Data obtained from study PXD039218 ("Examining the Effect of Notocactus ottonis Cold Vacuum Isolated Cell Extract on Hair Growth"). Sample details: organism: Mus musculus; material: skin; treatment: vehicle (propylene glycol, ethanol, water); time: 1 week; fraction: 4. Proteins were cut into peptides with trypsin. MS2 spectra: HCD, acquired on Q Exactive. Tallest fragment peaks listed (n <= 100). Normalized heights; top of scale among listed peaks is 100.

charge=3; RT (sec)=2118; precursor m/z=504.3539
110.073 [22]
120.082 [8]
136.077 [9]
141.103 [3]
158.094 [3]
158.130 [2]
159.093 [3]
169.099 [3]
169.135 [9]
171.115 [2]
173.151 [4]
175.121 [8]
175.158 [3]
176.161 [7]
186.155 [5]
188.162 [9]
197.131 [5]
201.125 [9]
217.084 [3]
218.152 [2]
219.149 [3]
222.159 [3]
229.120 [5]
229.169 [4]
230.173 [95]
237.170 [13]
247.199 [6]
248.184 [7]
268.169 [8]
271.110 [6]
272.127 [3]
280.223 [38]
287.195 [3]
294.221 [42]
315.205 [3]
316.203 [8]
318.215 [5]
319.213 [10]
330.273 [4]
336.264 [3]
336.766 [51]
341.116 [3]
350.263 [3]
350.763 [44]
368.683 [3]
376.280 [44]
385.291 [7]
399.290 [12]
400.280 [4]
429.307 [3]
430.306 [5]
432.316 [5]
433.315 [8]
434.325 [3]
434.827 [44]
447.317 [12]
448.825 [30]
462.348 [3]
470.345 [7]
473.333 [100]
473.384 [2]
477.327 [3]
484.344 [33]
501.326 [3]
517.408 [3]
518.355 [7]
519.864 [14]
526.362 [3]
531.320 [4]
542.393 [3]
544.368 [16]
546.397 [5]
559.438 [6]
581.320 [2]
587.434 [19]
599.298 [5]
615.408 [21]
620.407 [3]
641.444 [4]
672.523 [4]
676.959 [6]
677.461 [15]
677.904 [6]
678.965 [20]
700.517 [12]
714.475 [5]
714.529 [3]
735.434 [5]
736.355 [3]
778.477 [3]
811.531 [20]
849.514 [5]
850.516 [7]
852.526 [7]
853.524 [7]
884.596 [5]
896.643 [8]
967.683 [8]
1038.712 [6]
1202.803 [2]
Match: [TMT6plex]-K[TMT6plex]LPVAAPK[TMT6plex] (near certain)
Modifications: a TMT 6/10/11-plex tag on the N-terminus, a TMT 6/10/11-plex tag on K1 and a TMT 6/10/11-plex tag on K8 | Elemental formula: C63[13C]12H130N13[15N]3O15 | Share of listed intensity explained: 54% | Bonds covered: 7 of 7 | Observed mass: 1510.040 Da
Explained peaks: 141.103 -> AP-CO internal | 169.099 -> AP internal | 169.135 -> PV-CO internal | 171.115 -> VA internal | 197.131 -> PV internal | 230.173 -> intact tag | 237.170 -> y2++ | 268.169 -> PVA internal | 294.221 -> b1++ | 350.763 -> b2++ | 376.280 -> y1 | 399.290 -> b3++ | 448.825 -> b4++ | 473.333 -> y2 | 484.344 -> b5++ | 519.864 -> b6++ | 526.362 -> y3-H2O | 544.368 -> y3 | 559.438 -> a1 | 587.434 -> b1 | 615.408 -> y4 | 672.523 -> a2 | 700.517 -> b2 | 714.475 -> y5 | 811.531 -> y6 | 896.643 -> b4 | 967.683 -> b5 | 1038.712 -> b6